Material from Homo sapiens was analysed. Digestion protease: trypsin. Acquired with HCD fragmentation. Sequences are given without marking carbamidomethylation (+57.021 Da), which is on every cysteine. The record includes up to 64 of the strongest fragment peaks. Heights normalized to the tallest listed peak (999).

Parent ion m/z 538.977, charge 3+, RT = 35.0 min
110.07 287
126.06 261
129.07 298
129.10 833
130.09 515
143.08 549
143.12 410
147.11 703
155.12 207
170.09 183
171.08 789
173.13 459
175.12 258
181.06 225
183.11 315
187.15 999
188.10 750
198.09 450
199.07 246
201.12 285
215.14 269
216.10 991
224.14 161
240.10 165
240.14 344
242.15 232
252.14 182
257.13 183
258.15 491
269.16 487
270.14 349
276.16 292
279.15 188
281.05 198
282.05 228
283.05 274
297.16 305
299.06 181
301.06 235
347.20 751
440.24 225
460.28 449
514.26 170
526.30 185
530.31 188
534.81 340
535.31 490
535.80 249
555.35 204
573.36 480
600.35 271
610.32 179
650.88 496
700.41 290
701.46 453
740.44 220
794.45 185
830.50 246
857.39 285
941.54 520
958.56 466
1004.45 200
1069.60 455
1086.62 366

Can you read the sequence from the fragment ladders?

In neutral form, the 3+ precursor at m/z 538.977 has a mass of 1613.909 Da.

Reading the y ions from the C-terminus, with water plus a proton (19.018) as the start:
y1 147.11: +128.09 = K
y2 276.16: +129.05 = E
y3 347.20: +71.04 = A
y4 460.28: +113.08 = L/I
y5 573.36: +113.08 = L/I
y6 701.46: +128.10 = K
y7 830.50: +129.04 = E
y8 958.56: +128.06 = Q
y9 1086.62: +128.06 = Q
From the last y ion to the whole peptide (MH+): 528.30 = a stretch that the mass alone does not identify

Result: [528.30 Da]QQEKLLAEK, incomplete where a mass is shown. L = Leu or Ile.

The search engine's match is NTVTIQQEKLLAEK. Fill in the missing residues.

The gap of 528.30 is NTVTI, calculated 528.291.
Its calculated mass is 1613.899 Da, and the precursor gives 1613.909.

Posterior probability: 99%
Fragment annotation: 129.10 is y(1)-H2O | 130.09 is y(1)-NH3 | 147.11 is y(1) | 173.13 is TV-CO internal | 183.11 is TV-H2O internal | 187.15 is TI-CO internal | 188.10 is a(2) | 198.09 is b(2)-H2O | 199.07 is b(2)-NH3 | 201.12 is TV internal | 215.14 is TI internal | 216.10 is b(2) | 242.15 is IQ internal | 257.13 is QQ internal | 258.15 is y(2)-H2O | 276.16 is y(2) | 297.16 is b(3)-H2O | 347.20 is y(3) | 460.28 is y(4) | 514.26 is QQEK internal | 534.81 is y(9)-H2O^2 | 555.35 is y(5)-H2O | 573.36 is y(5) | 600.35 is y(10)^2 | 650.88 is y(11)^2 | 700.41 is y(12)^2 | 701.46 is y(6) | 830.50 is y(7) | 941.54 is y(8)-NH3 | 958.56 is y(8) | 1069.60 is y(9)-NH3 | 1086.62 is y(9)